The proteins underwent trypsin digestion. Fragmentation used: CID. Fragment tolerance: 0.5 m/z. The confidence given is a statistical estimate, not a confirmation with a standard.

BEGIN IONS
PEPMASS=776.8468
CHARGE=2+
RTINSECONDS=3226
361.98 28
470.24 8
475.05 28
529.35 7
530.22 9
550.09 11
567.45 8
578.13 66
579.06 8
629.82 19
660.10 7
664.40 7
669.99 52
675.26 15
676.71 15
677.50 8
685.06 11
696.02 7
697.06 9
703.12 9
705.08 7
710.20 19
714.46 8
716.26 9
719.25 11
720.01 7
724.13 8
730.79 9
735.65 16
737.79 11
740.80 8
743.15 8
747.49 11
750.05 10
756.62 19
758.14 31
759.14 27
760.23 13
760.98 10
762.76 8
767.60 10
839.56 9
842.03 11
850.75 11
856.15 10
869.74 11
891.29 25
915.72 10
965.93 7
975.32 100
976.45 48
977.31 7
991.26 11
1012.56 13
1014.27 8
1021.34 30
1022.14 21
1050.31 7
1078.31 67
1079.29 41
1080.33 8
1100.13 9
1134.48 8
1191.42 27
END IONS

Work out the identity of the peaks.
ion	m/z
y(9)	975.32
y(10)	1078.31
y(11)	1191.42
y(12)^2	669.99
y(13)^2	719.25
b(3)	361.98
b(4)	475.05
b(5)	578.13
b(6)	675.26
b(8)	891.29
a(5)	550.09
prec-H2O^2	767.60
b(5)+i	579.06
y(9)+i	976.45
y(10)+i	1079.29

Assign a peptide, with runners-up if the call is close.
1. DVM(ox)ICPDTSLEDAK [firm, 99%]

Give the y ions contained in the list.
y9, y10, y11, y12 and y13.